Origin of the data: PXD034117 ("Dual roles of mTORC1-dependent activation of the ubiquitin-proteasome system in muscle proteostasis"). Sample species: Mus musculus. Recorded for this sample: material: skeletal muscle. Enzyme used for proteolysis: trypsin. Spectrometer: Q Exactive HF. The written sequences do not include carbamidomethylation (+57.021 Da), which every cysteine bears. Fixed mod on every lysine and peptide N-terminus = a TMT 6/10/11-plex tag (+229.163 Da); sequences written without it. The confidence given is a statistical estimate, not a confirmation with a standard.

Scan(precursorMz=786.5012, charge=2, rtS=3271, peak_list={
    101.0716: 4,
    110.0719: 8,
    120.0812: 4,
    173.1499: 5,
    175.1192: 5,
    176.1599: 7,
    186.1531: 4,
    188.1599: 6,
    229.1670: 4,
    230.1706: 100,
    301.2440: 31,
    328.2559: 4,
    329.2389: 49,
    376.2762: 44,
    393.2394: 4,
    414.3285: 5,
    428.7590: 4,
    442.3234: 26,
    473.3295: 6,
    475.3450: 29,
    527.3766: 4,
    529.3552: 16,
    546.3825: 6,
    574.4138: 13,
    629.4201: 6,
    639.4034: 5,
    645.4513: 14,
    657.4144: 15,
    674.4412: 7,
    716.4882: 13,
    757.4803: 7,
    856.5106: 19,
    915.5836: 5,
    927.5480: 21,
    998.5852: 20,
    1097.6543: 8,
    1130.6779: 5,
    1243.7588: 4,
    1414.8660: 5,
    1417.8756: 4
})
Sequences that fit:
1. VLSQQAAAVVK - secure, 99%
Modifications: only the fixed ones | Calculated monoisotopic mass: 1570.9812 Da | Precursor mass error: +4.2 ppm | Share of listed intensity explained: 83% | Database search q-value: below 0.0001 | Species: Mus musculus | Order not shown by the fragments: Q5-A6
Annotated peaks:
  101.07 Q immonium
  230.17 cleaved tag
  301.24 a1
  329.24 b1
  376.28 y1
  414.33 a2
  442.32 b2
  475.35 y2
  529.36 b3
  574.41 y3
  629.42 a4
  639.40 b4-H2O
  645.45 y4
  657.41 b4
  716.49 y5
  856.51 b6
  915.58 y7
  927.55 b7
  998.59 b8
  1097.65 b9
  1130.68 y9
  1243.76 y10